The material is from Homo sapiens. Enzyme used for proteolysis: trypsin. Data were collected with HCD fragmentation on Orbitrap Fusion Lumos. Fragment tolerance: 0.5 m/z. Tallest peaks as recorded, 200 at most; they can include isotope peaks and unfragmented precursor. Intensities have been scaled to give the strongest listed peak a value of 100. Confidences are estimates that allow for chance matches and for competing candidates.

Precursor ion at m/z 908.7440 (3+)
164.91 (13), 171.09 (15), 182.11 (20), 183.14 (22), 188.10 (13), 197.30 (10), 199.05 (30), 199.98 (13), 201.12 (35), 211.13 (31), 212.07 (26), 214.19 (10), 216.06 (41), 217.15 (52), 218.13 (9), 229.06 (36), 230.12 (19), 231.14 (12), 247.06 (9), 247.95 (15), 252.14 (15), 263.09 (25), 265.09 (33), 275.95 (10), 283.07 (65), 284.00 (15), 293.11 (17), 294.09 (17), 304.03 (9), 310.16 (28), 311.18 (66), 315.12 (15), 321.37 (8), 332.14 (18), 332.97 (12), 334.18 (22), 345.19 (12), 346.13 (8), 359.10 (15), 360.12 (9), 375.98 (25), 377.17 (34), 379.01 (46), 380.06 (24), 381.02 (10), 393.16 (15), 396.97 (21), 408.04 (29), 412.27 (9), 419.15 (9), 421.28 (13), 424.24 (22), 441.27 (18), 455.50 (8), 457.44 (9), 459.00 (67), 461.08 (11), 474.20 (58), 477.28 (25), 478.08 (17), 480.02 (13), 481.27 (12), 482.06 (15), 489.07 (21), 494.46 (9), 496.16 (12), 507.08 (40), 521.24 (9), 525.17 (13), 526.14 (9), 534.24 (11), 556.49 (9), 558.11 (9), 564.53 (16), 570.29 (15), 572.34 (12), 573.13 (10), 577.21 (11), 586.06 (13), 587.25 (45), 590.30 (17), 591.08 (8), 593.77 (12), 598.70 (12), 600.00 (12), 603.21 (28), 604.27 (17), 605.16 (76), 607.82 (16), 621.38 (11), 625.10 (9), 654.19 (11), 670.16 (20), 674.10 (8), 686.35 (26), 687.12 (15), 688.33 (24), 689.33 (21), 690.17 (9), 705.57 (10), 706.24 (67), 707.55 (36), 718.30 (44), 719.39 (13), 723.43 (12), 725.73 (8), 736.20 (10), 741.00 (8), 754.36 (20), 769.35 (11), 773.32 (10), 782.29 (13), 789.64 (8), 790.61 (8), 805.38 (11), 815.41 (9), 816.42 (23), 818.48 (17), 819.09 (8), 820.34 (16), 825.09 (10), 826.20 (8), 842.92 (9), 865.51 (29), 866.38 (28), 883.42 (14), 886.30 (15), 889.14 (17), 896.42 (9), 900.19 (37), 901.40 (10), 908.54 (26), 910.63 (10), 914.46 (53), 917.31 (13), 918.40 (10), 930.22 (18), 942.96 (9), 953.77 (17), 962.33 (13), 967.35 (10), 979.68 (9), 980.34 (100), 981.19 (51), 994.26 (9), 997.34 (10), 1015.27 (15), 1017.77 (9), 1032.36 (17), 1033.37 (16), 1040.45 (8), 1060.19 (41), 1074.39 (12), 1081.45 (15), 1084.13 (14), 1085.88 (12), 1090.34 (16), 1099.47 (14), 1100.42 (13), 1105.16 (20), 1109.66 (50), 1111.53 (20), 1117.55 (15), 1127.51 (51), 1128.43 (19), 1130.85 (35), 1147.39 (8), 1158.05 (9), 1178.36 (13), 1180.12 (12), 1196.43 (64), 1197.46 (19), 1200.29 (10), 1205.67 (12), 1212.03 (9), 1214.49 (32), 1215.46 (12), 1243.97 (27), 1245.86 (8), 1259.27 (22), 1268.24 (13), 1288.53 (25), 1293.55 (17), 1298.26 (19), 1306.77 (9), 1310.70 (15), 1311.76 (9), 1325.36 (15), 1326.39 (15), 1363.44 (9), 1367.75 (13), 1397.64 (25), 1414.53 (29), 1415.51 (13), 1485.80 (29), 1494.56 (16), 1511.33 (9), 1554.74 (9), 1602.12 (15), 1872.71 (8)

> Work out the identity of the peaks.
182.11 y1+ +Y; 283.07 y2+ +T; 496.16 y4+ +VN; 706.24 y6+ +PL; 1310.70 y11+; 311.18 b3+ +NPV; 474.20 b4+ +Y; 603.21 b5+ +E; 718.30 b6+ +D; 980.34 b8+ +FD; 1127.51 b9+ +F; 1214.49 b10+ +S; 1414.53 b12+ +EA; 707.55 b12++; 265.09 y2-H2O+; 688.33 y6-H2O+; 816.42 y7-H2O+; 293.11 b3-H2O+; 962.33 b8-H2O+; 1196.43 b10-H2O+; 719.39 b6+ iso1; 981.19 b8+ iso1; 1128.43 b9+ iso1; 1215.46 b10+ iso1; 1311.76 y11+ iso1; 1415.51 b12+ iso1

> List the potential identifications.
NPVYEDFDFSEAPMFTQPLVNTY (prob. 99%)